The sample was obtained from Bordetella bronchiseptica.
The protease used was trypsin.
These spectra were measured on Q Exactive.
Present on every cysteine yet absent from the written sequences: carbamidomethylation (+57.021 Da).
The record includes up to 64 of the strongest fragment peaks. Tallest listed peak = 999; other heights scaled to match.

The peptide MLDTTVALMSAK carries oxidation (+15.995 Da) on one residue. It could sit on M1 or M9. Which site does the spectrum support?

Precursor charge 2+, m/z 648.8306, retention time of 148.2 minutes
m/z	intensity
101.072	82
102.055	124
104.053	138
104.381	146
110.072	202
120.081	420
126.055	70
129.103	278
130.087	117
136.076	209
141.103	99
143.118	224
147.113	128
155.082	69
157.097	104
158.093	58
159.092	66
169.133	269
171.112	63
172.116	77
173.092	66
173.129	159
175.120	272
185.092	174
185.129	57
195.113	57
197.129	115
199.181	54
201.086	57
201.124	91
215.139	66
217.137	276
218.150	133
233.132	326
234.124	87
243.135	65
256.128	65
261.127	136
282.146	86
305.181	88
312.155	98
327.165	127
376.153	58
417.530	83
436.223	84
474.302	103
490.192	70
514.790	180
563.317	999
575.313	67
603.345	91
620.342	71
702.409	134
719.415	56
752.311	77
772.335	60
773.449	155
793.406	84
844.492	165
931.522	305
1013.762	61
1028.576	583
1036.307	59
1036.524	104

The site is M1, that is, M(+15.99)LDTTVALMSAK. M1, not M9, is consistent with b2 at 261.127, y4 at 436.223 and y10 at 1036.524.

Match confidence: confident
Fragment matches: {"104.053": "M immonium", "129.103": "y1-H2O", "130.087": "y1-NH3", "147.113": "y1", "197.129": "b2-CH4SO", "201.124": "y2-NH3", "218.150": "y2", "233.132": "a2", "261.127": "b2", "305.181": "y3", "312.155": "b3-CH4SO", "376.153": "b3", "436.223": "y4", "575.313": "y11^2+", "620.342": "y6", "719.415": "y7", "1036.524": "y10"}
Probably mixed in: GLPPSAAVEIVSR, 2+, precursor 648.37. Ions: b2 171.112, y1 175.120, y4 474.302, y5 603.345, y7 773.449, y8 844.492, y9 931.522, y10 1028.576